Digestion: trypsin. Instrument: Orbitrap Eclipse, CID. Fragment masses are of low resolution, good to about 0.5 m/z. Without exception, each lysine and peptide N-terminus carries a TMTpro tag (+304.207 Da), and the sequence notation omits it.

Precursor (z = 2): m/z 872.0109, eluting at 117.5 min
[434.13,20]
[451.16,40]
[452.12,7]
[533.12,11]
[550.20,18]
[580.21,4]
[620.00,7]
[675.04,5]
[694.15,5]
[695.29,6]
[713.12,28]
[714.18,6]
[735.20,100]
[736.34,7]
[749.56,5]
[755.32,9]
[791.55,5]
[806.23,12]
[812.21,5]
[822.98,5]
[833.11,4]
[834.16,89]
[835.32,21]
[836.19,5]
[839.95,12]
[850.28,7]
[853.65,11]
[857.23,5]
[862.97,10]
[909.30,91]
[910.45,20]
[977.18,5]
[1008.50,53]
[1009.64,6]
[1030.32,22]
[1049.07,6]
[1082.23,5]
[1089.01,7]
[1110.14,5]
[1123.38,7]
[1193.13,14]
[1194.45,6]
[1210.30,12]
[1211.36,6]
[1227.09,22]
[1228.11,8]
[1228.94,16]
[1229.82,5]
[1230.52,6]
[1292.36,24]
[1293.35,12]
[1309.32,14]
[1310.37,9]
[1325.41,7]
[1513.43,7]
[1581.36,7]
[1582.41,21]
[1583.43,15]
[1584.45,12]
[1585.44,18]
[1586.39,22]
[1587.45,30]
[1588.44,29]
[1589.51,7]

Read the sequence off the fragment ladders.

Taking the precursor at m/z 872.0109 with its charge of 2+, we get a neutral mass of 1742.007 Da.

From the C-terminus, the y series, with water plus one proton (19.018) as its origin:
y1 451.16: +432.14 = K(+304.21)
y2 550.20: +99.04 = V
y3 713.12: +162.92 = Y
y4 812.21: +99.09 = V
y5 909.30: +97.09 = P
y6 1008.50: +99.20 = V
y7 1123.38: +114.88 = D
y8 1210.30: +86.92 = S
y9 1309.32: +99.02 = V
MH+ - last y ion: 433.69 = E with the terminal +304.21

The b ladder begins at 1.007 (a proton) and is read from the N-terminus:
b2 533.12: +532.11 = a gap that could be D + L/I, or E + V, or M + P, or N + N, after taking off the terminal +304.21
b3 620.00: +86.88 = S
b4 735.20: +115.20 = D
b5 834.16: +98.96 = V
b7 1030.32: +196.16 = a gap that could be P + V
b9 1292.36: +262.04 = a gap that could be D + F, or D + M(+15.99), or M + M, or V + Y
From the final b ion to the whole peptide (MH+ minus water): 432.64 = K(+304.21)

Match = EVSDVPVYVK, mass (calc.) = 1742.011 Da.

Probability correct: 99%
Explained peaks: 434.13 b1 or y1-NH3, 451.16 y1, 452.12 y1 iso1, 533.12 b2, 550.20 y2, 620.00 b3, 695.29 y3-H2O, 713.12 y3, 714.18 y3 iso1, 735.20 b4, 736.34 b4 iso1, 806.23 a5, 812.21 y4, 834.16 b5, 835.32 b5 iso1, 862.97 parent-H2O^2+, 909.30 y5, 910.45 y5 iso1, 1008.50 y6, 1009.64 y6 iso1, 1030.32 b7, 1123.38 y7, 1210.30 y8, 1211.36 y8 iso1, 1292.36 b9, 1293.35 b9 iso1, 1309.32 y9, 1310.37 y9 iso1